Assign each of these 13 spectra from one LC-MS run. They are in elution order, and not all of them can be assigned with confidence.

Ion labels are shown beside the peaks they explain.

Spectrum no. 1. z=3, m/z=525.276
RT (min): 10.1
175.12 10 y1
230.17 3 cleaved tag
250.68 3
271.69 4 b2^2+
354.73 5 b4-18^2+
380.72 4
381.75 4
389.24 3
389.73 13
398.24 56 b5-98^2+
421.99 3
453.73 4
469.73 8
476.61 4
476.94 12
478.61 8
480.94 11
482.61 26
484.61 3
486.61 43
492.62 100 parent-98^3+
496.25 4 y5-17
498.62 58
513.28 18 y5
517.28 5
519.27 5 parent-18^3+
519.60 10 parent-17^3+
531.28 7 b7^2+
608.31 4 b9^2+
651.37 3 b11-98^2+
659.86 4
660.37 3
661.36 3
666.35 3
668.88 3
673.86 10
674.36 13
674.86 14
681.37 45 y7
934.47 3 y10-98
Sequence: (tmt)-RRPSS(ph)PAPGPSR [75%]; or (tmt)-RRPS(ph)SPAPGPSR [15%]
Protein: Histone H3-like centromeric protein A (Cenpa, O35216)

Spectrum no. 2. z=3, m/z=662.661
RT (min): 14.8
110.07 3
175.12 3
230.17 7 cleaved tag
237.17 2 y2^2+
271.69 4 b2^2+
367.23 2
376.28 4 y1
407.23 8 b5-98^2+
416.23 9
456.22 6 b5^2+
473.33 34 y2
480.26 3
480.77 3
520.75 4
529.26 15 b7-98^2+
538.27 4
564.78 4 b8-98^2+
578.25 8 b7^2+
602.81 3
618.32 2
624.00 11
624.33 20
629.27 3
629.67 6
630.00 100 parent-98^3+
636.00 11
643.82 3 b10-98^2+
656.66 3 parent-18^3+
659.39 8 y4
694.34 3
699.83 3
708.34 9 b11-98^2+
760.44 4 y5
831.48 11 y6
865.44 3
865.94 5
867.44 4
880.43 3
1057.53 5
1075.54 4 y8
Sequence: (tmt)-RRS(ph)SDEDATGEPK(tmt) [55%]; or (tmt)-RRSS(ph)DEDATGEPK(tmt) [40%]
Protein: DNA-directed RNA polymerase III subunit RPC3 (Polr3c, Q9D483)

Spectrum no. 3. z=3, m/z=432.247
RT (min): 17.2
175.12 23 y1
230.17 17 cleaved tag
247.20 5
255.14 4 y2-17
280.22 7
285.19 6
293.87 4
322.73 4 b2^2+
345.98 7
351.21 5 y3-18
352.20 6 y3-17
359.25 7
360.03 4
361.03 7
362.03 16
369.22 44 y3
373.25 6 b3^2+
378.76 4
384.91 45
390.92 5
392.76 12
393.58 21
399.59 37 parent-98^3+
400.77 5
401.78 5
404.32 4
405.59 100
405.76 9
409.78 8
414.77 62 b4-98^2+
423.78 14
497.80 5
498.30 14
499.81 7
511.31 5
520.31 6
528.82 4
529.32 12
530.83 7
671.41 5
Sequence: (tmt)-K(tmt)GTT(ph)PPR [95%]
PTMs: a TMT 6/10/11-plex tag on the N-terminus, a TMT 6/10/11-plex tag on K1 and phosphorylation on T4 | Protein: Junctophilin-1 (Jph1, Q9ET80) | Order not shown by the fragments: K1-G2

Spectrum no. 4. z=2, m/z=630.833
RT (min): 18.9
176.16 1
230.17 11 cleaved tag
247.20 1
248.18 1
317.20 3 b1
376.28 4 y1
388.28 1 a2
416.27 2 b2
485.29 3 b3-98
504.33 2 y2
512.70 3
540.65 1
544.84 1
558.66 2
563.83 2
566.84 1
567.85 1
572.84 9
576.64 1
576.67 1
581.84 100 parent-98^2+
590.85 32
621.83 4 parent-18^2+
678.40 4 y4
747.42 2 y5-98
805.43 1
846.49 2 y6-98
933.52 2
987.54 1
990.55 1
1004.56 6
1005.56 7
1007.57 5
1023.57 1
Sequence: (tmt)-SVS(ph)SSQK(tmt) [95%]
PTMs: a TMT 6/10/11-plex tag on the N-terminus, phosphorylation on S3 and a TMT 6/10/11-plex tag on K7 | Protein: MAP/microtubule affinity-regulating kinase 3 (Mark3, Q03141) | Order not shown by the fragments: none

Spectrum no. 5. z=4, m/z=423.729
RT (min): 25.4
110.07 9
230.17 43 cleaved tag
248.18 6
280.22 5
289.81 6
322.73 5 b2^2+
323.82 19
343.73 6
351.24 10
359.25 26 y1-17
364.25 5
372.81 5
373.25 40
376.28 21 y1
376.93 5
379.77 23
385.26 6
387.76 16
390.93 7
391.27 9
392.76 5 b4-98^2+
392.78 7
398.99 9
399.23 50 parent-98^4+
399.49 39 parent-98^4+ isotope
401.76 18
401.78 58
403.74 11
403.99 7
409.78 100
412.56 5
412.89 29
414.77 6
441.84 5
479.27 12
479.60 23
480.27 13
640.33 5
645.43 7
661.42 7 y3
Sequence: (tmt)-K(tmt)GAS(ph)C(mmts)ERK(tmt) [98%]
PTMs: a TMT 6/10/11-plex tag on the N-terminus, a TMT 6/10/11-plex tag on K1, phosphorylation on S4, methylthio (MMTS) blocking on C5 and a TMT 6/10/11-plex tag on K8 | Protein: Copper homeostasis protein cutC homolog (Cutc, Q9D8X1) | Order not shown by the fragments: K1-G2, A3-C5, E6-R7

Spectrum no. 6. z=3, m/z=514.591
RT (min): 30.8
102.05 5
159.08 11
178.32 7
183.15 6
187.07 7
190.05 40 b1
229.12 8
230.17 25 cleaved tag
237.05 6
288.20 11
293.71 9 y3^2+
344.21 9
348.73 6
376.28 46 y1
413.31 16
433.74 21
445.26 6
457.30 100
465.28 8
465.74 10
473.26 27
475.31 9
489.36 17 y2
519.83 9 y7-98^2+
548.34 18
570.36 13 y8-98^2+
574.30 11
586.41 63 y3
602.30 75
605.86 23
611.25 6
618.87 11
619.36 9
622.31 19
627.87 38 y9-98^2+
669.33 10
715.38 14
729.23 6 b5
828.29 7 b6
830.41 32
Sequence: (ac)-M(ox)DTS(ph)RVQPIK(tmt) [95%]; or (ac)-M(ox)DT(ph)SRVQPIK(tmt) [5%]
PTMs: acetylation on the N-terminus, oxidation on M1, phosphorylation on S4 and a TMT 6/10/11-plex tag on K10 | Protein: Small ribosomal subunit protein eS28 (Rps28, P62858) | Order not shown by the fragments: D2-R5

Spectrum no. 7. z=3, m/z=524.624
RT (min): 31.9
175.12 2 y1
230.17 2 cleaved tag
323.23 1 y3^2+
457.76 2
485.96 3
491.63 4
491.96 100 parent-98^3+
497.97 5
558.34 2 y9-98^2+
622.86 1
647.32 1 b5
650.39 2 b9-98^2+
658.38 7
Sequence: (tmt)-EGGSSLS(ph)IK(tmt)R [85%]; or other [15%]
PTMs: a TMT 6/10/11-plex tag on the N-terminus, phosphorylation on S7 and a TMT 6/10/11-plex tag on K9 | Protein: Insulin receptor (Insr, P15208) | Order not shown by the fragments: E1-S5, L6-S7, I8-K9

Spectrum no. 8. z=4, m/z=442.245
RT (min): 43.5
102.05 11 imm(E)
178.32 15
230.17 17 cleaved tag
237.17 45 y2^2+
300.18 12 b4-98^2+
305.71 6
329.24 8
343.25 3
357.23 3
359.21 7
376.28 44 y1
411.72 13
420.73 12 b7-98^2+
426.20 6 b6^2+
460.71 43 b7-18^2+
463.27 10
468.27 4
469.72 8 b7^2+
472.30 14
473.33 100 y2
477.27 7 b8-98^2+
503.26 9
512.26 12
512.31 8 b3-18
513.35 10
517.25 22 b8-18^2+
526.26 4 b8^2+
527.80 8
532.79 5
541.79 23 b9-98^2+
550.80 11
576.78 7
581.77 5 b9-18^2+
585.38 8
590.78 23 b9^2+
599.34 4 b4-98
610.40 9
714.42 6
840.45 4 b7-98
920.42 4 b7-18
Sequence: (tmt)-RGSS(ph)PGSLEIPK(tmt) [80%]; or (tmt)-RGS(ph)SPGSLEIPK(tmt) [20%]
Protein: Ral GTPase-activating protein subunit alpha-1 (Ralgapa1, Q6GYP7)

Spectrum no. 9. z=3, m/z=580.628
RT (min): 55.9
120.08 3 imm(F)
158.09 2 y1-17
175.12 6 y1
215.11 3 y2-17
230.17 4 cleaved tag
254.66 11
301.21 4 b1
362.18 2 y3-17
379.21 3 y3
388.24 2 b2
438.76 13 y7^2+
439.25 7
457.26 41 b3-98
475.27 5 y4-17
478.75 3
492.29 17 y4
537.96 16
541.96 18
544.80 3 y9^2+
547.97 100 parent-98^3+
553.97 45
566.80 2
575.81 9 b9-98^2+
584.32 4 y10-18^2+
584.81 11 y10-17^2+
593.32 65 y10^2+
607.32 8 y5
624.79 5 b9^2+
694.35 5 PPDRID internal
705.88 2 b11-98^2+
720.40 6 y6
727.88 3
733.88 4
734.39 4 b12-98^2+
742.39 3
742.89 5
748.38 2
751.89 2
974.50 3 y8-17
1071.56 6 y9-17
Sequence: (tmt)-ASS(ph)PPDRIDIFGR [99%]
PTMs: a TMT 6/10/11-plex tag on the N-terminus and phosphorylation on S3 | Protein: Arginine and glutamate-rich protein 1 (Arglu1, Q3UL36) | Order not shown by the fragments: P5-D6, F11-G12

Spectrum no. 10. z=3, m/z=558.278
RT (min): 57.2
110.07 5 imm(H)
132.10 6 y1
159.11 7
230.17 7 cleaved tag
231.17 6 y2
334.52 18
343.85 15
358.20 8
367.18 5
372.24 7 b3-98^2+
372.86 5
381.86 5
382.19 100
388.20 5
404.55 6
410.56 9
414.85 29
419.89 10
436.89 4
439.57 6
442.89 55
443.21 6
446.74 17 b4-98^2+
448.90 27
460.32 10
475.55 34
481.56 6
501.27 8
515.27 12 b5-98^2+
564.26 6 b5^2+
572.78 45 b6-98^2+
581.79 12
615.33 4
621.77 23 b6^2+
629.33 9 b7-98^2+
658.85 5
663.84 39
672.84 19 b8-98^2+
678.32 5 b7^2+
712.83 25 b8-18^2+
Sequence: (tmt)-SK(tmt)S(ph)C(mmts)HDLSVL [55%]; or (tmt)-S(ph)K(tmt)SC(mmts)HDLSVL [45%]

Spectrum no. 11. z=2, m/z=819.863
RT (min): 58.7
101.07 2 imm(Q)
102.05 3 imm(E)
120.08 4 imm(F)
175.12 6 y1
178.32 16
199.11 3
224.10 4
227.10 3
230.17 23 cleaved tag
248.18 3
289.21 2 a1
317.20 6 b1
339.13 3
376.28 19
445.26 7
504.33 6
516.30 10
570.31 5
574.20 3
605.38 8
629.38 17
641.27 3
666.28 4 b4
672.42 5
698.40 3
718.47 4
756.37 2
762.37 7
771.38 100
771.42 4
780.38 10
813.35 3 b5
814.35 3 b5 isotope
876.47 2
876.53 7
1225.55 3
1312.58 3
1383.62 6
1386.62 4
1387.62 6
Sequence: (tmt)-SC(mmts)AEFVS(ph)GSQLR [50%]; or (tmt)-SC(mmts)AEFVSGS(ph)QLR [35%]
Protein: ATP synthase peripheral stalk subunit d, mitochondrial (Atp5pd, Q9DCX2)

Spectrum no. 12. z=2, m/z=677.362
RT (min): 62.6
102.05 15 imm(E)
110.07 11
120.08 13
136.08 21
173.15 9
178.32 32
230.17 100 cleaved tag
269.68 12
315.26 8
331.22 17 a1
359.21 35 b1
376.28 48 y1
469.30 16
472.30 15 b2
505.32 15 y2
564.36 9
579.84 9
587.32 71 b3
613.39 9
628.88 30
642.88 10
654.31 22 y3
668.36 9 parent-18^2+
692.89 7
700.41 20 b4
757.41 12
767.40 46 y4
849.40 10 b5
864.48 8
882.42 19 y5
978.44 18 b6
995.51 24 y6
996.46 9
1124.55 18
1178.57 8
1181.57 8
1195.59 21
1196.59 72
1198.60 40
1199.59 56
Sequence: (tmt)-ELDLC(mmts)EK(tmt) [99%]
PTMs: a TMT 6/10/11-plex tag on the N-terminus, methylthio (MMTS) blocking on C5 and a TMT 6/10/11-plex tag on K7 | Protein: Titin (Ttn, A2ASS6) | Order not shown by the fragments: none

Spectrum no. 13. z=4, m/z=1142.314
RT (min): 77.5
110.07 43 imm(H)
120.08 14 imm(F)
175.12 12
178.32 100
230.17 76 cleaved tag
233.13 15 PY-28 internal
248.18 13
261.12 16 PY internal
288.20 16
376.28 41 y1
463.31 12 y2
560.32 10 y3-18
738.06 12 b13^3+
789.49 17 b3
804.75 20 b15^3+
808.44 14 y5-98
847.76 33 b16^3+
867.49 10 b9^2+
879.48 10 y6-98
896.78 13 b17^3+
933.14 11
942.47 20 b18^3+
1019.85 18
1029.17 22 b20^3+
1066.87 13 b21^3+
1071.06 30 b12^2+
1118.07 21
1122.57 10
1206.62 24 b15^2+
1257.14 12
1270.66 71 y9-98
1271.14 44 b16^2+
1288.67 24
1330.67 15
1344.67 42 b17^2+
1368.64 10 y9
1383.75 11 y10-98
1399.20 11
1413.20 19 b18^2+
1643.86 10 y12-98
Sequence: (tmt)-SK(tmt)DSEHYK(tmt)AYEDAAEEFHPYIPFFAT(ph)FDSK(tmt) [80%]; or (tmt)-SK(tmt)DSEHYK(tmt)AYEDAAEEFHPYIPFFATFDS(ph)K(tmt) [10%]
Protein: Calsequestrin-1 (Casq1, O09165)

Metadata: The sample derives from Mus musculus. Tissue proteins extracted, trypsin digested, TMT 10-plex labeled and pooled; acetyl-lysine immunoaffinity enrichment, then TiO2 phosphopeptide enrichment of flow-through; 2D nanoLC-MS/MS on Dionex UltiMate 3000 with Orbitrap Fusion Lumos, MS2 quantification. The digesting enzyme was trypsin. For these measurements the instrument was Orbitrap Fusion Lumos.